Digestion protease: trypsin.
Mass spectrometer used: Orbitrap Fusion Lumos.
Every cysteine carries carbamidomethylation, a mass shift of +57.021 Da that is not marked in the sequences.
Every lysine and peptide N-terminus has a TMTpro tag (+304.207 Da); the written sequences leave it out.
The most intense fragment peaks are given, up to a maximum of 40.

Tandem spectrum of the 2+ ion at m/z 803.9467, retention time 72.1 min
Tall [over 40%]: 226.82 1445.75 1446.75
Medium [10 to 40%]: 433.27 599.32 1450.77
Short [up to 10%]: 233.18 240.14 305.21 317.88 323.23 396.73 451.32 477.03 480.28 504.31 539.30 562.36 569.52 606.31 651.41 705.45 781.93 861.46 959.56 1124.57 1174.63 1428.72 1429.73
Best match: QALENVSTWVR
Probability: 0.90
Modified residues: only the fixed ones | Molecular formula: C65[13C]7H116N18[15N]2O21 | Theoretical neutral mass: 1605.8799 Da | Explained intensity: 11% | Cleavages seen: 4 of 10 | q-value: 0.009 | Order taken from the database: L3-E4, N5-V6, S7-R11
Peak labels: [(305.21, "whole tag"), (433.27, "b1"), (504.31, "b2"), (861.46, "y7"), (959.56, "b6"), (1174.63, "y10")]